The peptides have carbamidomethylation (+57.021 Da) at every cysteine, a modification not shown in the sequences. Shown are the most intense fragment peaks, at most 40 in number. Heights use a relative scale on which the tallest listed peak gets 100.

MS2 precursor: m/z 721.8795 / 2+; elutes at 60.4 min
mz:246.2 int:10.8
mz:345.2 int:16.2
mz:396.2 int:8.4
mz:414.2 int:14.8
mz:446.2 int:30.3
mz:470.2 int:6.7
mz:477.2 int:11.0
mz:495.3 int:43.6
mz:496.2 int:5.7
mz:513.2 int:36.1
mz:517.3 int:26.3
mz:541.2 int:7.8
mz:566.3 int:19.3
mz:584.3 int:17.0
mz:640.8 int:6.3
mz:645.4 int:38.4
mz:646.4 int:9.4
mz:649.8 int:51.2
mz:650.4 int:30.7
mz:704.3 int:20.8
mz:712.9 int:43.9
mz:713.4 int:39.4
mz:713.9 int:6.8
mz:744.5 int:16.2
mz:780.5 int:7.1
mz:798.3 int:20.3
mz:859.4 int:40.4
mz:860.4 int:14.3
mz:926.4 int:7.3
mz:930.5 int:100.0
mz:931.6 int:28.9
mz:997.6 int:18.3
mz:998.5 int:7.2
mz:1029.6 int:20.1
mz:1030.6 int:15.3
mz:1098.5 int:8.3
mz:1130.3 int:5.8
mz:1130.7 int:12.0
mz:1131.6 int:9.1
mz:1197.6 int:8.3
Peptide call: GSPATVADVQATVAR
Conf.: 99%
Formula: C60H103N19O22 | Share of listed intensity explained: 84% | Cleavages seen: 11 of 14 | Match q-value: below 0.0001 | Organism: Prymnesium parvum
Fragment ions: y2 +AR = 246.2, y3 +V = 345.2, y4 +T = 446.2, y5 +A = 517.3, y6 +Q = 645.4, y7 +V = 744.5, y8 +D = 859.4, y9 +A = 930.5, y10 +V = 1029.6, y11 +T = 1130.7, y13++ +PA = 649.8, b5 = 414.2, b6 +V = 513.2, b7 +A = 584.3, b9 +DV = 798.3, b10 +Q = 926.4, b11 +A = 997.6, b12 +T = 1098.5, b13 +V = 1197.6, y13-H2O++ = 640.8, b5-H2O = 396.2, b6-H2O = 495.3, b7-H2O = 566.3, b9-H2O = 780.5, precursor-H2O++ = 712.9, y6 13C = 646.4, y8 13C = 860.4, y9 13C = 931.6, b11 13C = 998.5, y10 13C = 1030.6, y11 13C = 1131.6

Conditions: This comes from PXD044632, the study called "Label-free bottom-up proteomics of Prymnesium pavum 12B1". organism=Prymnesium parvum. Sample conditions: strain: 12B1; material: lyophilized cell pellet; extract: tryptic peptides (urea/SDS lysate). Digestion enzyme: trypsin. Mass spectrometer: Orbitrap Fusion. Fragmentation method: CID. Fragment m/z values are accurate only to about 0.5.